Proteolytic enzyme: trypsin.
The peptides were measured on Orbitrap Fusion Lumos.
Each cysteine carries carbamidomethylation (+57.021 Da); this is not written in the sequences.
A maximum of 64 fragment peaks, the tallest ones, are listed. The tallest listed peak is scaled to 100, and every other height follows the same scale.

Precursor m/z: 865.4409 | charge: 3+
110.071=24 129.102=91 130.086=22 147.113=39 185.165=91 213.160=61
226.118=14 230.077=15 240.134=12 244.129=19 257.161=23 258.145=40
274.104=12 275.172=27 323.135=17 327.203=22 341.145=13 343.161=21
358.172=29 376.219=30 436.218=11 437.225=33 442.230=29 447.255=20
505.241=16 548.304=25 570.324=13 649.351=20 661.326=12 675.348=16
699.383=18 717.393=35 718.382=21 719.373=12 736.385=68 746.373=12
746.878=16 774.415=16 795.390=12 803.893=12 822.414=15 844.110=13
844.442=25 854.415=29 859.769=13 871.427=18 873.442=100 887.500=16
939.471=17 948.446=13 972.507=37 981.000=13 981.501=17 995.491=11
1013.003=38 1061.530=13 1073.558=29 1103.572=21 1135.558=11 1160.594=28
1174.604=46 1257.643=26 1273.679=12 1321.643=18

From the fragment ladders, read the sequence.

The neutral mass calculated from the precursor m/z 865.4409 and charge 3+ is 2593.301 Da.

y ladder, read from the C-terminal end, beginning with water plus a proton (19.018):
y1 147.113: +128.095 = K
y2 275.172: +128.059 = Q
y3 376.219: +101.047 = T
y4 447.255: +71.036 = A
y5 548.304: +101.049 = T
y6 649.351: +101.047 = T
y7 736.385: +87.034 = S
y8 873.442: +137.057 = H
y9 972.507: +99.065 = V
y10 1073.558: +101.051 = T
y11 1174.604: +101.046 = T
y12 1321.643: +147.039 = M(+15.99)
From the last y ion to the intact peptide (MH+): 1272.67 = an unassigned stretch

b ladder (N-terminus first), start = proton (1.007):
b2 213.160: +212.153 = a gap, perhaps L/I + V
b3 327.203: +114.043 = N
b4 442.230: +115.027 = D
b5 570.324: +128.094 = K
b6 717.393: +147.069 = F
b7 774.415: +57.022 = G
b8 887.500: +113.085 = L/I
b10 1103.572: +216.072 = a gap, perhaps D + T, or E + S
b11 1160.594: +57.022 = G
b12 1273.679: +113.085 = L/I

Partial sequence: [212.153]NDKFGL[216.072]GLM(ox)TTVHSTTATQK. L stands for leucine or isoleucine, which have the same mass.

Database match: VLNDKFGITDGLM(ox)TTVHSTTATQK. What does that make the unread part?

212.153: VL, 212.152 by calculation
216.072: TD, 216.075 by calculation
Calculated mass 2593.306 Da; observed 2593.301 Da.

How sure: 99%
Matched peaks: 873.442 [y8] | 129.102 [y1-18] | 185.165 [a2] | 736.385 [y7] | 213.160 [b2] | 1174.604 [y11] | 258.145 [y2-17] | 147.113 [y1] | 1013.003 [y19(2+)] | 972.507 [y9] | 717.393 [b6] | 437.225 [y8(2+)] | 376.219 [y3] | 442.230 [b4] | 358.172 [int. NDK] | 854.415 [y16(2+)] | 1073.558 [y10] | 1160.594 [b11] | 275.172 [y2] | 1257.643 [y12-64] | 548.304 [y5] | 844.442 [precursor-64(3+) iso1] | 110.071 [immonium H] | 257.161 [y2-18] | 130.086 [y1-17] | 327.203 [b3] | 343.161 [int. LND] | 1103.572 [b10] | 447.255 [y4] | 649.351 [y6] | 244.129 [int. DK] | 699.383 [b6-18] | 1321.643 [y12] | 939.471 [y18(2+)] | 981.501 [y19-64(2+) iso1] | 505.241 [int. NDKF] | 887.500 [b8] | 746.878 [y14(2+) iso1] | 774.415 [b7] | 230.077 [int. ND] | 822.414 [y16-64(2+)] | 570.324 [b5] | 844.110 [precursor-64(3+)] | 859.769 [precursor-17(3+)] | 981.000 [y19-64(2+)] | 1273.679 [b12] | 746.373 [y14(2+)] | 661.326 [y12(2+)] | 803.893 [y15(2+)] | 274.104 [int. TDG]